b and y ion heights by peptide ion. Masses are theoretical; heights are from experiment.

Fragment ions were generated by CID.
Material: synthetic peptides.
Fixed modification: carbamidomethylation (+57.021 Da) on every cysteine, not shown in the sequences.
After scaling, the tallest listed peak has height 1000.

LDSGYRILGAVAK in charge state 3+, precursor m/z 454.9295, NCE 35
(229.118 m/z, 190) "b2+"
(279.684 m/z, 20) "y6++"
(316.150 m/z, 20) "b3+"
(336.226 m/z, 10) "y7++"
(373.172 m/z, 70) "b4+"
(388.255 m/z, 10) "y4+"
(403.214 m/z, 30) "b7++"
(414.277 m/z, 30) "y8++"
(445.277 m/z, 140) "y5+"
(495.808 m/z, 80) "y9++"
(524.319 m/z, 80) "y10++"
(558.361 m/z, 160) "y6+"
(567.835 m/z, 1000) "y11++"
(573.319 m/z, 10) "b11++"
(608.838 m/z, 20) "b12++"
(625.349 m/z, 270) "y12++"

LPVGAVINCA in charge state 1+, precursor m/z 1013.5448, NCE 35
(310.213 m/z, 10) "b3+"
(364.129 m/z, 80) "y3+"
(367.234 m/z, 20) "b4+"
(438.271 m/z, 160) "b5+"
(477.213 m/z, 60) "y4+"
(537.340 m/z, 1000) "b6+"
(576.281 m/z, 60) "y5+"
(647.318 m/z, 20) "y6+"
(650.424 m/z, 540) "b7+"
(704.340 m/z, 140) "y7+"
(764.466 m/z, 440) "b8+"
(803.408 m/z, 80) "y8+"
(900.461 m/z, 170) "y9+"
(924.497 m/z, 310) "b9+"

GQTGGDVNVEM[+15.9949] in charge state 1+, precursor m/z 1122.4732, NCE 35
(394.164 m/z, 20) "y3+"
(508.207 m/z, 300) "y4+"
(516.205 m/z, 70) "b6+"
(607.276 m/z, 200) "y5+"
(615.273 m/z, 250) "b7+"
(722.303 m/z, 20) "y6+"
(729.316 m/z, 220) "b8+"
(779.324 m/z, 80) "y7+"
(828.385 m/z, 1000) "b9+"
(836.345 m/z, 250) "y8+"
(937.393 m/z, 600) "y9+"
(957.427 m/z, 890) "b10+"

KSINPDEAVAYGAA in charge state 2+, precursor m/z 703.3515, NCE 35
(218.114 m/z, 10) "y3+"
(329.218 m/z, 10) "b3+"
(381.177 m/z, 70) "y4+"
(443.261 m/z, 30) "b4+"
(452.214 m/z, 60) "y5+"
(477.748 m/z, 20) "b9++"
(513.267 m/z, 60) "b10++"
(551.282 m/z, 30) "y6+"
(594.798 m/z, 140) "b11++"
(622.320 m/z, 40) "y7+"
(623.309 m/z, 440) "b12++"
(655.341 m/z, 20) "b6+"
(658.828 m/z, 1000) "b13++"
(784.384 m/z, 30) "b7+"
(855.421 m/z, 30) "b8+"
(954.489 m/z, 170) "b9+"
(963.442 m/z, 50) "y10+"
(1025.526 m/z, 220) "b10+"
(1077.485 m/z, 20) "y11+"
(1188.589 m/z, 130) "b11+"
(1245.611 m/z, 30) "b12+"

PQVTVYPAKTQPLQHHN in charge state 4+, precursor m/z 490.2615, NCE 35
(226.119 m/z, 140) "b2+"
(270.120 m/z, 50) "y2+"
(325.187 m/z, 130) "b3+"
(368.197 m/z, 30) "y9+++"
(373.191 m/z, 70) "y6++"
(407.179 m/z, 70) "y3+"
(424.227 m/z, 820) "y11+++"
(426.235 m/z, 60) "b4+"
(437.220 m/z, 40) "y7++"
(478.581 m/z, 160) "y12+++"
(511.604 m/z, 30) "y13+++"
(525.303 m/z, 460) "b5+"
(535.237 m/z, 190) "y4+"
(543.303 m/z, 20) "b10++"
(545.286 m/z, 60) "y14+++"
(551.791 m/z, 70) "y9++"
(563.642 m/z, 10) "b15+++"
(578.309 m/z, 580) "y15+++"
(587.310 m/z, 170) "y10++"
(607.332 m/z, 160) "b11++"
(609.328 m/z, 200) "b16+++"
(620.995 m/z, 30) "y16+++"
(635.836 m/z, 1000) "y11++"
(648.321 m/z, 20) "y5+"
(655.859 m/z, 10) "b12++"
(688.366 m/z, 180) "b6+"
(712.401 m/z, 20) "b13++"
(717.368 m/z, 300) "y12++"
(745.374 m/z, 80) "y6+"
(766.902 m/z, 120) "y13++"
(817.426 m/z, 30) "y14++"
(844.960 m/z, 20) "b15++"
(856.456 m/z, 20) "b8+"
(974.480 m/z, 20) "y8+"

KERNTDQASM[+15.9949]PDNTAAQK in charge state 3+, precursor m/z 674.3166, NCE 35
(258.145 m/z, 10) "b2+"
(346.208 m/z, 30) "y3+"
(372.685 m/z, 50) "b6++"
(414.246 m/z, 20) "b3+"
(417.246 m/z, 40) "y4+"
(422.712 m/z, 150) "y8++"
(436.715 m/z, 30) "b7++"
(472.233 m/z, 100) "b8++"
(496.229 m/z, 70) "y9++"
(515.749 m/z, 100) "b9++"
(518.293 m/z, 30) "y5+"
(528.289 m/z, 10) "b4+"
(539.745 m/z, 70) "y10++"
(575.264 m/z, 20) "y11++"
(589.267 m/z, 440) "b10++"
(632.336 m/z, 80) "y6+"
(639.293 m/z, 40) "y12++"
(695.307 m/z, 40) "b12++"
(744.363 m/z, 160) "b6+"
(747.363 m/z, 50) "y7+"
(752.328 m/z, 20) "b13++"
(802.852 m/z, 10) "b14++"
(838.371 m/z, 40) "b15++"
(844.416 m/z, 1000) "y8+"
(872.422 m/z, 50) "b7+"
(873.889 m/z, 60) "b16++"
(882.402 m/z, 50) "y16++"
(937.919 m/z, 140) "b17++"
(943.459 m/z, 90) "b8+"
(946.924 m/z, 100) "y17++"
(991.451 m/z, 80) "y9+"
(1030.491 m/z, 30) "b9+"
(1078.483 m/z, 70) "y10+"
(1149.521 m/z, 20) "y11+"
(1177.527 m/z, 50) "b10+"

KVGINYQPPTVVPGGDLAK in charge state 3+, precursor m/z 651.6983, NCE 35
(280.656 m/z, 20) "y6++"
(329.182 m/z, 200) "y7++"
(331.234 m/z, 30) "y3+"
(378.716 m/z, 40) "y8++"
(398.276 m/z, 50) "b4+"
(402.224 m/z, 30) "b7++"
(428.250 m/z, 20) "y9++"
(450.751 m/z, 30) "b8++"
(499.277 m/z, 10) "b9++"
(503.282 m/z, 40) "y5+"
(512.319 m/z, 20) "b5+"
(527.301 m/z, 40) "y11++"
(549.801 m/z, 50) "b10++"
(560.304 m/z, 60) "y6+"
(575.827 m/z, 1000) "y12++"
(599.335 m/z, 220) "b11++"
(639.856 m/z, 680) "y13++"
(657.357 m/z, 290) "y7+"
(675.382 m/z, 70) "b6+"
(697.396 m/z, 30) "b13++"
(721.388 m/z, 60) "y14++"
(725.906 m/z, 50) "b14++"
(754.417 m/z, 40) "b15++"
(756.425 m/z, 200) "y8+"
(778.409 m/z, 50) "y15++"
(803.441 m/z, 610) "b7+"
(811.930 m/z, 60) "b16++"
(834.951 m/z, 50) "y16++"
(855.493 m/z, 90) "y9+"
(863.462 m/z, 30) "y17++"
(868.473 m/z, 30) "b17++"
(900.494 m/z, 30) "b8+"
(903.991 m/z, 30) "b18++"
(912.996 m/z, 20) "y18++"
(956.541 m/z, 20) "y10+"
(1053.594 m/z, 60) "y11+"
(1150.647 m/z, 20) "y12+"
(1197.663 m/z, 20) "b11+"
(1278.705 m/z, 20) "y13+"
(1296.731 m/z, 40) "b12+"

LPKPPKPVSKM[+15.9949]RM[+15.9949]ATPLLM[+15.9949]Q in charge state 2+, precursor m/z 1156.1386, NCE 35
(617.333 m/z, 24) "y5+"
(987.023 m/z, 244) "y17++"
(1009.586 m/z, 49) "b18++"
(1051.070 m/z, 146) "y18++"
(1083.104 m/z, 98) "b19++"
(1092.554 m/z, 1000) "y9+"